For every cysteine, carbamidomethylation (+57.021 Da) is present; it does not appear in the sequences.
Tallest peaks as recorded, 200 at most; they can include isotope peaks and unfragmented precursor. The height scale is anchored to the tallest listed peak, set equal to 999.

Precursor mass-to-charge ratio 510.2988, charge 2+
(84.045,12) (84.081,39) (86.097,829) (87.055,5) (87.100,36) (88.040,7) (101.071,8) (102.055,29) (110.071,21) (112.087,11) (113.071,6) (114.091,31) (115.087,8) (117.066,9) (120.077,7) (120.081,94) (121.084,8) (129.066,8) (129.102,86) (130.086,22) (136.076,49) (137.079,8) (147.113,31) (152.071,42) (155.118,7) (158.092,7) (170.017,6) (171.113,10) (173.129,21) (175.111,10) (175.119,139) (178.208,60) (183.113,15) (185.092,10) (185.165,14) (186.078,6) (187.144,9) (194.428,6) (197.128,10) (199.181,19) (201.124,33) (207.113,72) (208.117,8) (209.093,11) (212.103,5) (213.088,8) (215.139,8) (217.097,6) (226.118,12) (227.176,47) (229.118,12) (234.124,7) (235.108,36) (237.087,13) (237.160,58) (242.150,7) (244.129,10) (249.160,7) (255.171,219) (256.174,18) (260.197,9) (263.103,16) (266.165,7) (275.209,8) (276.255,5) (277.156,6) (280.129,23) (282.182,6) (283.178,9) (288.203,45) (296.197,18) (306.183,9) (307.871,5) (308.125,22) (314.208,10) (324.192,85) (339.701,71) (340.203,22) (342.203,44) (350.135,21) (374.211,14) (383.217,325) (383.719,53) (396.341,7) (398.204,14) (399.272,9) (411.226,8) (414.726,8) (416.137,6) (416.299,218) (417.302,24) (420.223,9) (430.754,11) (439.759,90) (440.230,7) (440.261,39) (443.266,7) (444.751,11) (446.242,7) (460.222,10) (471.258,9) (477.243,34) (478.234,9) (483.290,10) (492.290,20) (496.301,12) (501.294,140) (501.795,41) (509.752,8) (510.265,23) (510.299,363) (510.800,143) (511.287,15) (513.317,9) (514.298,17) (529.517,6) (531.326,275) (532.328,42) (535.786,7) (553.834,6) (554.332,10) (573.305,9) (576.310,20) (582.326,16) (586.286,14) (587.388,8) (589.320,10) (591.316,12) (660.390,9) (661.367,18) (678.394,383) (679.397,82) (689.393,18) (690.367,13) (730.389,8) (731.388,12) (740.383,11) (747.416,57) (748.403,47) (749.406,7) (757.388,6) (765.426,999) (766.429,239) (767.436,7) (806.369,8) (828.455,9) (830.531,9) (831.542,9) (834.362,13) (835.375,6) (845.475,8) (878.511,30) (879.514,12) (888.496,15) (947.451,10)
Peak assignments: 147.113 y1 +K | 531.326 y4 +LDR | 266.165 y4++ | 678.394 y5 +F | 339.701 y5++ | 765.426 y6 +S | 383.217 y6++ | 255.171 b2 +(ac)-LV | 342.203 b3 +S | 129.102 y1-H2O | 130.086 y1-NH3 | 513.317 y4-H2O | 514.298 y4-NH3 | 660.390 y5-H2O | 661.367 y5-NH3 | 747.416 y6-H2O | 748.403 y6-NH3 | 374.211 y6-H2O++ | 237.160 b2-H2O | 324.192 b3-H2O | 471.258 b4-H2O | 227.176 a2 | 314.208 a3 | 501.294 parent-H2O++ | 510.299 parent++ | 201.124 int(LD-CO) | 207.113 int(SF-CO) | 217.097 int(SF-H2O) | 229.118 int(LD) | 235.108 int(SF) | 84.081 Imm-K-NH3 | 86.097 Imm-L/I | 88.040 Imm-D | 112.087 Imm-R-NH3 | 120.081 Imm-F | 87.100 Imm-L/I 13C | 121.084 Imm-F 13C | 208.117 int(SF-CO) 13C | 256.174 b2 13C | 340.203 y5++ 13C | 383.719 y6++ 13C | 501.795 parent-H2O++ 13C | 510.800 parent++ 13C | 532.328 y4 13C | 679.397 y5 13C | 749.406 y6-NH3 13C | 766.429 y6 13C | 767.436 y6 13C2
Top candidate: (ac)-LVSFLDRK, 0.95
Modified residues: acetylation on the N-terminus
Chemical formula: C47H78N12O13
Calculated mass: 1018.5811 Da
Share of listed intensity explained: 74%

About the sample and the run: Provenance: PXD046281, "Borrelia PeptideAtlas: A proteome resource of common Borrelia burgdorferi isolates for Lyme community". Taxon: Borreliella burgdorferi. Recorded for this sample: run type: fraction series; strain: B31-5A4; extract: total proteome, high pH reversed-phase fractionation; fraction: fraction 14.